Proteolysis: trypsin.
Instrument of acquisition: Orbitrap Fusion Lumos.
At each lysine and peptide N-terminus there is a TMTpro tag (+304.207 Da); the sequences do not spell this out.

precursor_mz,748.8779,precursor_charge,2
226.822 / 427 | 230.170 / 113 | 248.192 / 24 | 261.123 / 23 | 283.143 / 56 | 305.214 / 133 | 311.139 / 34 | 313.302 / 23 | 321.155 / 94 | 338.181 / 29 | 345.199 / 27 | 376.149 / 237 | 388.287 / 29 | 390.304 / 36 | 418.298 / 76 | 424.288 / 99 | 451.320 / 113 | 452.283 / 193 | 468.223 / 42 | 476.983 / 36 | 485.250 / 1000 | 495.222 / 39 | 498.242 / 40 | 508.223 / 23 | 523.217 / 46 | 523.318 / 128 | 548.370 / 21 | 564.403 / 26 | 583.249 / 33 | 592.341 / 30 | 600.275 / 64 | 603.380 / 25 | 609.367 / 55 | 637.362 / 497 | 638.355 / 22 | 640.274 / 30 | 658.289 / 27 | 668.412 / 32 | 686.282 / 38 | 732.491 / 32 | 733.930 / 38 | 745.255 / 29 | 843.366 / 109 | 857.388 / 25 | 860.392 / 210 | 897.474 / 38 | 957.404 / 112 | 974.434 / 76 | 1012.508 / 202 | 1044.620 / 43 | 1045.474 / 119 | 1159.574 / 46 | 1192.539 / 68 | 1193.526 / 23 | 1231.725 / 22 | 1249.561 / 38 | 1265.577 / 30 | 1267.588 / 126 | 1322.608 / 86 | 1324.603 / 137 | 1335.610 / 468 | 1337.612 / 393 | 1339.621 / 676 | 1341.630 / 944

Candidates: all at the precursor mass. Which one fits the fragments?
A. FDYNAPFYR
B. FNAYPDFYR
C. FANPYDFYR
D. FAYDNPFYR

C, peptide FANPYDFYR.

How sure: 0.99
Marked peaks: 338.181 -> y2, 485.250 -> y3, 600.275 -> y4, 860.392 -> y6, 974.434 -> y7, 1045.474 -> y8, 452.283 -> b1, 523.318 -> b2, 637.362 -> b3, 897.474 -> b5, 1012.508 -> b6, 1159.574 -> b7, 321.155 -> y2-NH3, 468.223 -> y3-NH3, 583.249 -> y4-NH3, 843.366 -> y6-NH3, 957.404 -> y7-NH3, 424.288 -> a1, 609.367 -> a3, 376.149 -> int PYD, 523.217 -> int PYDF, 686.282 -> int PYDFY, 305.214 -> intact tag